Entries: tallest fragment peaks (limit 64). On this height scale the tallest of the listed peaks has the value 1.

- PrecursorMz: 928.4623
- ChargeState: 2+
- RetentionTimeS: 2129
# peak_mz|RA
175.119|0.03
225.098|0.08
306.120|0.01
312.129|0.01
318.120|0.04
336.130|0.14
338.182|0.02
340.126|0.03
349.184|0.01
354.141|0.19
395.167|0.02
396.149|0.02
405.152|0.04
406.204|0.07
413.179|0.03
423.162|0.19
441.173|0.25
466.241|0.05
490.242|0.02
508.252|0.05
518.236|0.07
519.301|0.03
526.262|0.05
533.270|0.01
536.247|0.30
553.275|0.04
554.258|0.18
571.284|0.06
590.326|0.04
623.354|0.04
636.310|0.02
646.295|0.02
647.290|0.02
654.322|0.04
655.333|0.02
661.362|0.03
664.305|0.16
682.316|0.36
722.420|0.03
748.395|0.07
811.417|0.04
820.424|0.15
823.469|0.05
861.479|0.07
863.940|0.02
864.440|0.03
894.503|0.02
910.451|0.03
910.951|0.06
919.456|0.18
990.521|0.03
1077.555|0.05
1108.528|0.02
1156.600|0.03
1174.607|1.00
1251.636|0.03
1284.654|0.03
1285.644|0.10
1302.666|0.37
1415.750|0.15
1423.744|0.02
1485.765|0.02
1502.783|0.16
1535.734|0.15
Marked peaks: 175.119 [y1]; 349.184 [y3]; 406.204 [y4]; 590.326 [y6]; 661.362 [y7]; 748.395 [y8]; 861.479 [y9]; 990.521 [y10]; 1077.555 [y11]; 1174.607 [y12]; 1302.666 [y13]; 1415.750 [y14]; 1502.783 [y15]; 820.424 [y16^2]; 863.940 [y17^2]; 354.141 [b3]; 441.173 [b4]; 554.258 [b5]; 682.316 [b6]; 1108.528 [b10]; 1156.600 [y12-H2O]; 1284.654 [y13-H2O]; 1285.644 [y13-NH3]; 1485.765 [y15-NH3]; 811.417 [y16-H2O^2]; 336.130 [b3-H2O]; 423.162 [b4-H2O]; 536.247 [b5-H2O]; 664.305 [b6-H2O]; 413.179 [a4]; 526.262 [a5]; 654.322 [a6]; 919.456 [precursor-H2O^2]; 225.098 [int. SH]; 312.129 [int. SHS]; 338.182 [int. HSI]; 466.241 [int. HSIQ]; 655.333 [a6 M+1]; 864.440 [y17^2 M+1]
Matches:
1. ESHSIQPSELSAALGSSR (confidence 99%)
Modified residues: none | Precursor mass error: +1.6 ppm | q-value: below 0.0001 | From protein: Transcriptional repressor MprA (mprA, A0A6L9JJ99) | Residues: 72-89 | Taxon: Photorhabdus laumondii | Neutral mass: 1854.910 Da | Order not shown by the fragments: A13-L14

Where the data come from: Sample organism: Photorhabdus laumondii. Digestion was done with trypsin. Run on Q Exactive.